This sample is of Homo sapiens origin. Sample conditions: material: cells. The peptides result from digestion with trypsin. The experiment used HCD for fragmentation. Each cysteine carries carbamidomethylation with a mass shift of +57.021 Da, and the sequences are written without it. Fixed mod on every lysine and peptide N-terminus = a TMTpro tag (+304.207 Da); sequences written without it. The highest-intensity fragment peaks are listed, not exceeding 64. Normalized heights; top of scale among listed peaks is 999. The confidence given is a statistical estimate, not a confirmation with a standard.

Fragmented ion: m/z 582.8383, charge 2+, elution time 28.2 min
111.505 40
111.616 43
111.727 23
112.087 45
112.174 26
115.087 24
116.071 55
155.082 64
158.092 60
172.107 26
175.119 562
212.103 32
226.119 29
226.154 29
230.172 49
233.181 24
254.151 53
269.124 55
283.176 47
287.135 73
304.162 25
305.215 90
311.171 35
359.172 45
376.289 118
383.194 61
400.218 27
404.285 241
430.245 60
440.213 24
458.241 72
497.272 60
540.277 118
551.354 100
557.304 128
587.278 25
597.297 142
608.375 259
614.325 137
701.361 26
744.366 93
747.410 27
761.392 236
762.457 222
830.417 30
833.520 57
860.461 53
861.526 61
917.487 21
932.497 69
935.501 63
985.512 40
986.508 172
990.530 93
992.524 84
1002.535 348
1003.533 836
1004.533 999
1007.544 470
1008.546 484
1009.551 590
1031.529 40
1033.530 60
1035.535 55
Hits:
- VFGPGVER (99%)
Mods: only the fixed ones
Monoisotopic mass: 1163.6623 Da
Precursor mass error: -0.3 ppm
Matched intensity: 36%
Bond coverage: 6 of 7
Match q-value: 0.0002
Protein match: Filamin-B (FLNB, O75369)
Species: Homo sapiens
Measured neutral mass: 1163.662 Da
Residues the ladder does not order: P4-G5
Annotated peaks: 112.087 immonium R-NH3 | 158.092 y1-NH3 | 175.119 y1 | 212.103 GPG internal | 254.151 PGV internal | 287.135 y2-NH3 | 304.162 y2 | 305.215 cleaved tag | 311.171 GPGV internal | 359.172 FGPG internal | 376.289 a1 | 383.194 PGVE internal | 404.285 b1 | 540.277 y5-NH3 | 551.354 b2 | 557.304 y5 | 597.297 y6-NH3 | 608.375 b3 | 614.325 y6 | 744.366 y7-NH3 | 761.392 y7 | 762.457 b5 | 833.520 a6 | 861.526 b6